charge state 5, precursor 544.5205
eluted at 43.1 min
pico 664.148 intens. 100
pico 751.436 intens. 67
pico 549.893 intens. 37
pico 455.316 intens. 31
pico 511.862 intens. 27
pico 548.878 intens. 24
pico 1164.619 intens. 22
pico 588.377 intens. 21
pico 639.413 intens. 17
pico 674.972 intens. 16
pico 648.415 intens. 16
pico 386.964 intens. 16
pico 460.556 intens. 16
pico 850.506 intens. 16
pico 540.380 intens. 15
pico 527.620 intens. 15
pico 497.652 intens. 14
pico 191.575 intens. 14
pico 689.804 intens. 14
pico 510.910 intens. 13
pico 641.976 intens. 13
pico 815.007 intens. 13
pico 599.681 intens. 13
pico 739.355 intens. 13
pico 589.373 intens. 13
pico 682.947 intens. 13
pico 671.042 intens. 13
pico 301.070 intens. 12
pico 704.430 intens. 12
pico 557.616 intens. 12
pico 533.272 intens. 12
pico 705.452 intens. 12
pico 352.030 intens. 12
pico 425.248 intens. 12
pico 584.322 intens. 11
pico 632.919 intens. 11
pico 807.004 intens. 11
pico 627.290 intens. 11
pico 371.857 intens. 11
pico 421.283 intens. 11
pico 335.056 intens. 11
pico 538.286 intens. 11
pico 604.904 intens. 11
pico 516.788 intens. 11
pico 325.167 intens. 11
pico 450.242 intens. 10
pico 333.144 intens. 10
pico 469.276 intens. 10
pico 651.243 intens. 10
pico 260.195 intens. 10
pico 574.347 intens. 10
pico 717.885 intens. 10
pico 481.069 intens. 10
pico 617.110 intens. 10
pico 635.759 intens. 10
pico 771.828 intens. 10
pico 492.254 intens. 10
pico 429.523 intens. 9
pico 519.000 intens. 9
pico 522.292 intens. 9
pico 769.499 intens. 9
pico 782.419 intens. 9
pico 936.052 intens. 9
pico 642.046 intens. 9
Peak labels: 260.195 [y2]; 455.316 [b8 2+]; 511.862 [b9 2+]; 519.000 [b14 3+]; 588.377 [y5]; 639.413 [b12-NH3 2+]; 751.436 [y6]; 850.506 [y7]; 1164.619 [y10]
Putative peptide: KNKLKLALIGQSLFGQEVYSQLLK
Probability correct: 90%
Alternatives: none in contention
Formula: C126H212N32O34
Calculated monoisotopic mass: 2717.5844 Da
Precursor mass error: -6.7 ppm
Intensity explained: 22%
Backbone bonds with an ion: 7 of 23
Measured neutral mass: 2717.566 Da
Order not shown by the fragments: K1-L8, G10-F14, G15-E17, S20-L22, L23-K24

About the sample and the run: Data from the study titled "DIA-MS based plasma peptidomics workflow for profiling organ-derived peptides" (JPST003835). The material is from Mus musculus. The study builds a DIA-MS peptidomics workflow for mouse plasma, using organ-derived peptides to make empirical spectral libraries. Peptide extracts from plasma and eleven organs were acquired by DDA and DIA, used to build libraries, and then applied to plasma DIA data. Conditions of this sample: material: pancreas; extract: endogenous peptide extract. Digestion protocol: none (no protease). Note that the instrument was timsTOF HT.